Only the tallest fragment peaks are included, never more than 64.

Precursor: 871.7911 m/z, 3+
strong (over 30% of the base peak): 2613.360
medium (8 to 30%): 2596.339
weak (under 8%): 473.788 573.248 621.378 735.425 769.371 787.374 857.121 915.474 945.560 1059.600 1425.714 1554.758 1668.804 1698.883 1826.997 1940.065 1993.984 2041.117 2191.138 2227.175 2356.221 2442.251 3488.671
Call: [Carbamidomethyl]-LSEGETIKPVENAENPLNPVIHR - 0.65
Fragment matches: 621.378: y5; 735.425: y6; 945.560: y8; 1059.600: y9; 1698.883: y15; 1826.997: y16; 1940.065: y17; 2041.117: y18; 2227.175: y20; 2356.221: y21; 573.248: b5; 787.374: b7; 915.474: b8; 1425.714: b13; 1554.758: b14; 1668.804: b15; 769.371: b7-H2O; 2613.360: parent

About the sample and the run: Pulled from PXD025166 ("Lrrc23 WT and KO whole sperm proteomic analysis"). The analysed material came from Mus musculus. Recorded for this sample: material: sperm; genotype: wild type; extract: urea lysate, trypsin digest. Peptides were produced with trypsin as the protease. The instrument used was timsTOF Pro.